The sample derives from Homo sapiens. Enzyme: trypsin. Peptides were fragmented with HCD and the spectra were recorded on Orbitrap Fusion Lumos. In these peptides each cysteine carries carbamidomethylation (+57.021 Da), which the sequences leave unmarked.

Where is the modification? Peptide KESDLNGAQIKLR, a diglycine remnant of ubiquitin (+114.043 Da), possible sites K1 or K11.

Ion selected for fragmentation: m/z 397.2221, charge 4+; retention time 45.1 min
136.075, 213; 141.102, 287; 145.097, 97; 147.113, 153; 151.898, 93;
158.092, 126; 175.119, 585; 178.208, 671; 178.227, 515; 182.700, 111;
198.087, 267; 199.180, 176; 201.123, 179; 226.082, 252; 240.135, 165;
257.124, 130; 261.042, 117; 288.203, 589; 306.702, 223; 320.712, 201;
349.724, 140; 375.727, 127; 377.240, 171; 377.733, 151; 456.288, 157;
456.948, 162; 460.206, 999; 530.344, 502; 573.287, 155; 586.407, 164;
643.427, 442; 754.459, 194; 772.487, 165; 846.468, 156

Site assignment: K11 (KESDLNGAQIK(gg)LR). The fragment evidence, b4 at 460.206, y3 at 530.344 and y4 at 643.427, agrees with K11 but not with K1.

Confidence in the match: high, 99%
Identified fragments: 175.12: y1, 288.20: y2, 530.34: y3, 643.43: y4, 460.21: b4, 573.29: b5, 158.09: y1-NH3, 754.46: y5-NH3, 377.73: y5-NH3 2+, 240.14: b2-H2O, 257.12: int GAQ